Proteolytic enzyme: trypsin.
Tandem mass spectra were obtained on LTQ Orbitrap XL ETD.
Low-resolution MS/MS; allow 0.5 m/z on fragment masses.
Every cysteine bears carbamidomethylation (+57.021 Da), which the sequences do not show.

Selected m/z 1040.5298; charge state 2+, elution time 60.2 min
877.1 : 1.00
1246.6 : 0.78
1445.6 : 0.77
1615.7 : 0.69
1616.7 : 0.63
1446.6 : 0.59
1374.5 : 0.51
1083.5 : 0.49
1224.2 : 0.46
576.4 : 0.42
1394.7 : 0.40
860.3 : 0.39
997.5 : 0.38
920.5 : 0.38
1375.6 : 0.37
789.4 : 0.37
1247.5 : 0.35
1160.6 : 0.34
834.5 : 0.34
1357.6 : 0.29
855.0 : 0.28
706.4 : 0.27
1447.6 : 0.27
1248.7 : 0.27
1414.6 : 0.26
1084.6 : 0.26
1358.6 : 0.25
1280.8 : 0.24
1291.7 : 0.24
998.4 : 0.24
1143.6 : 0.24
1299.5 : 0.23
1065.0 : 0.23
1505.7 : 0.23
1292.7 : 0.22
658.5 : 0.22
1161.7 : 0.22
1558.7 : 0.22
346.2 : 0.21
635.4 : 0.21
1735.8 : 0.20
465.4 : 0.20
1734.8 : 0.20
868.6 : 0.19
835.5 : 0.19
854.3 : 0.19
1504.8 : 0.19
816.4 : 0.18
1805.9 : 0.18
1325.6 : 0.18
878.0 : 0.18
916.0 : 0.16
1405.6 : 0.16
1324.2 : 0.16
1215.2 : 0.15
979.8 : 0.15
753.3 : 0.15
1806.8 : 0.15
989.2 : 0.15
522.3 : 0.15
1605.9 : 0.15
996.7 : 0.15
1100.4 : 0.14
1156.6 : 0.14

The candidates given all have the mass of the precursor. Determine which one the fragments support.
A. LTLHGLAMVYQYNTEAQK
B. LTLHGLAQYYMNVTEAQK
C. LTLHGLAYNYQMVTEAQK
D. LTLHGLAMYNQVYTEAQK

LTLHGLAQYYMNVTEAQK (B).

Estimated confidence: 99%
Peak identities: y15++ (877.1), y10 (1246.6), y12 (1445.6), y14 (1615.7), y14 13C (1616.7), y12 13C (1446.6), y11 (1374.5), y9 (1083.5), y5 (576.4), b9 (997.5), y8 (920.5), y11 13C (1375.6), y7 (789.4), y10 13C (1247.5), b10 (1160.6), b8 (834.5), y11-NH3 (1357.6), b7 (706.4), y9 13C (1084.6), y11-NH3 13C (1358.6), b11 (1291.7), b9 13C (998.4), b10-NH3 (1143.6), b11 13C (1292.7), b10 13C (1161.7), y13 (1558.7), y3 (346.2), b6 (635.4), b4 (465.4), b15 (1734.8), b8 13C (835.5), b13 (1504.8), b8-H2O (816.4), b16 (1805.9), b12 (1405.6), b16 13C (1806.8), b5 (522.3), b14 (1605.9)